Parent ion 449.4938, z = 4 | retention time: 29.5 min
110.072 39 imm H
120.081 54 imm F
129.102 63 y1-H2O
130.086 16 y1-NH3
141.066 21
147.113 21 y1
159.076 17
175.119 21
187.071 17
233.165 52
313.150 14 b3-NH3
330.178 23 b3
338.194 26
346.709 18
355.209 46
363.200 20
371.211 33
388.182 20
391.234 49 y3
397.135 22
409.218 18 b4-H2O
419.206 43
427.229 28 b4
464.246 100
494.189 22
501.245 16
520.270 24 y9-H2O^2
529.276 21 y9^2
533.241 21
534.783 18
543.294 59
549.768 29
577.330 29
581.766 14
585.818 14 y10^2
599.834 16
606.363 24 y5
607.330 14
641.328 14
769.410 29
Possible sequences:
1) KNSPPTLEGQHSKPFK (90%)
PTMs: none
Molecular formula: C80H127N23O24
Theoretical neutral mass: 1793.9424 Da
Precursor error: +2.0 ppm
Share of listed intensity explained: 36%
Cleavages seen: 7 of 15
Protein match: Serine/threonine-protein kinase 25 (STK25, O00506)
Residues: 229-244
Organism: Homo sapiens
Residues whose order the peaks leave open: K1-S3, P5-T6, E8-H11, S12-K13, P14-F15

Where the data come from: The specimen is from Homo sapiens. The fragments were produced by HCD.